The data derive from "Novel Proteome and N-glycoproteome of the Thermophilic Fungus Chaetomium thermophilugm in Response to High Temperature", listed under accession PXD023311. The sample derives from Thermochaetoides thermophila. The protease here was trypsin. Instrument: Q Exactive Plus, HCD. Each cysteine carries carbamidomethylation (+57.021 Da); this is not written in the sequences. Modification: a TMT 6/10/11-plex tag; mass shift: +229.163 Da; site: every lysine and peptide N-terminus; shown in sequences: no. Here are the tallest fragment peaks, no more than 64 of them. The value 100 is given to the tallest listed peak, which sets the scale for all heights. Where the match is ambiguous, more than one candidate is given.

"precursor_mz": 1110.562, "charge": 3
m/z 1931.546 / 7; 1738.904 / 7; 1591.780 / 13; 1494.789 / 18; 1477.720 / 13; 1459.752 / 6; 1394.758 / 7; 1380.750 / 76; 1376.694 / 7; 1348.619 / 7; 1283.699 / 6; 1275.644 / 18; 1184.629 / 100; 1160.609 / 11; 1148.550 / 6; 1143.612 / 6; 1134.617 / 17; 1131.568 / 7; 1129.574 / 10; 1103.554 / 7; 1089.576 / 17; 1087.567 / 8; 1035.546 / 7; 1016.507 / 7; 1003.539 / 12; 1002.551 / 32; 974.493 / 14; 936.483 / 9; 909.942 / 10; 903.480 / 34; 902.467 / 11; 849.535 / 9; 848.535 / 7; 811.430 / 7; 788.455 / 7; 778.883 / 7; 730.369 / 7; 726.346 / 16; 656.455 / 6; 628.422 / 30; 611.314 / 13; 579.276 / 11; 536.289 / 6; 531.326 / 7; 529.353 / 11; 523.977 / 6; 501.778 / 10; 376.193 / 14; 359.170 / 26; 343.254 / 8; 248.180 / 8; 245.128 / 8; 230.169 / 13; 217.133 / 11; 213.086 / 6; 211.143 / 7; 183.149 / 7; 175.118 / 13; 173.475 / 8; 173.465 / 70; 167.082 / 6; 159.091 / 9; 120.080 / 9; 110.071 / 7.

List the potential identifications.
LSVVCDVSADTTNPFNPVPIYSISTTFR
ID confidence: near certain

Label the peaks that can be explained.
{"y10": 1184.629, "y12": 1380.750, "b6": 903.480, "b7": 1002.551, "b4": 628.422, "int NPF": 359.170, "y13": 1494.789, "b10": 1275.644, "b8": 1089.576, "y8": 974.493, "b13": 1591.780, "y1": 175.118, "y5": 611.314, "cleaved tag": 230.169, "int PF-CO": 217.133, "b3": 529.353, "b9": 1160.609, "imm. F": 120.080, "int PF": 245.128, "b1": 343.254, "y9": 1087.567, "int PI-CO": 183.149, "int PI": 211.143, "y15": 1738.904, "y7": 811.430, "b5": 788.455, "b11": 1376.694, "y11": 1283.699}